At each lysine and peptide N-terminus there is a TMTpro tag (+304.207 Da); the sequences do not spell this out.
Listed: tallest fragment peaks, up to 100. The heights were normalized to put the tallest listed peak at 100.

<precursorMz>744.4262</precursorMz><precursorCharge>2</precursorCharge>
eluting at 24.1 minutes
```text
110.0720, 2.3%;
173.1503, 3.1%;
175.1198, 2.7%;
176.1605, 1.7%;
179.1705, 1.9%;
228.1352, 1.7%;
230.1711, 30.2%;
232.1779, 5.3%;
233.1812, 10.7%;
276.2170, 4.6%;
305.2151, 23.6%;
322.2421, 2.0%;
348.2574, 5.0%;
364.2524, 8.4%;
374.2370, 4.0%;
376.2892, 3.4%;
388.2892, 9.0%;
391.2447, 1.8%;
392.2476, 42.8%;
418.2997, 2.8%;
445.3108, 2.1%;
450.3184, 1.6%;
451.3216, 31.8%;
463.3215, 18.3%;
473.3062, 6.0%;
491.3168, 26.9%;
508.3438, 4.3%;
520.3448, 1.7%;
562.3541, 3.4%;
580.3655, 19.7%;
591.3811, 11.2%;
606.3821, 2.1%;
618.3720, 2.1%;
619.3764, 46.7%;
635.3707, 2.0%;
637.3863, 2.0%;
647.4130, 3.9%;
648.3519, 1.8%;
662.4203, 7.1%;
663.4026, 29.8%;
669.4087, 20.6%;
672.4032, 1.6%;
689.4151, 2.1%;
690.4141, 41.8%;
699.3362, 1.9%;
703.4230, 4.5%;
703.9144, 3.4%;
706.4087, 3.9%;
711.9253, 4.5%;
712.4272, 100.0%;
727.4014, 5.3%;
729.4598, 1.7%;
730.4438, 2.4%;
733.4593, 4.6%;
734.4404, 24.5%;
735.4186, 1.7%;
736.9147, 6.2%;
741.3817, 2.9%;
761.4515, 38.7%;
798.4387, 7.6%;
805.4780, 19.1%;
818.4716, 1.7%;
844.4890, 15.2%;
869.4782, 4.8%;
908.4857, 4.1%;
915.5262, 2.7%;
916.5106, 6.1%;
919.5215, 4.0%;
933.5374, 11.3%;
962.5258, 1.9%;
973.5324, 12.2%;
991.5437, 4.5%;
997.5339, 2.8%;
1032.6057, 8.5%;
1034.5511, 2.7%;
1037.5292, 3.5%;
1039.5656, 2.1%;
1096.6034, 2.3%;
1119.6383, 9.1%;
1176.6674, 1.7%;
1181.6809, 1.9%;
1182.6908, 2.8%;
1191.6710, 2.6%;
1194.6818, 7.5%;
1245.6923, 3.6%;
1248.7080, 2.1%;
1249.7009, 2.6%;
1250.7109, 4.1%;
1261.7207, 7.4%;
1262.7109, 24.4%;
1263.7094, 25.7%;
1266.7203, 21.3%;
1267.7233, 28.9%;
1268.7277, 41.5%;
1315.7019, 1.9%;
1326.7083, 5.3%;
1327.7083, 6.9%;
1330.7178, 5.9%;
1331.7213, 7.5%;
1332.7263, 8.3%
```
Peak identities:
- 451.32: y(1)
- 580.37: y(2)
- 727.40: y(3)
- 798.44: y(4)
- 869.48: y(5)
- 997.53: y(6)
- 1096.60: y(7)
- 392.25: b(1)
- 491.32: b(2)
- 619.38: b(3)
- 690.41: b(4)
- 761.45: b(5)
- 908.49: b(6)
- 1037.53: b(7)
- 562.35: y(2)-18
- 663.40: y(3)-64
- 734.44: y(4)-64
- 805.48: y(5)-64
- 933.54: y(6)-64
- 1032.61: y(7)-64
- 473.31: b(2)-18
- 672.40: b(4)-18
- 844.49: b(6)-64
- 973.53: b(7)-64
- 364.25: a(1)
- 463.32: a(2)
- 591.38: a(3)
- 662.42: a(4)
- 733.46: a(5)
- 712.43: parent-64^2
- 735.42: parent-18^2
- 305.22: whole tag
Candidate peptides:
#1 SVQAAM(+15.99)EK: 0.99
Calculated mass: 1486.8311 Da | Precursor error: +4.6 ppm | Cleavages seen: 7 of 7 | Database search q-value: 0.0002 | Precursor neutral mass: 1486.838 Da | Residues whose order the peaks leave open: none

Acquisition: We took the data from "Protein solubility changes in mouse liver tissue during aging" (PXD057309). Sample organism: Mus musculus. The sample: run type: fraction series; material: liver; fraction: 40. Protease used: trypsin. Instrument: Orbitrap Exploris 480; fragmentation: HCD.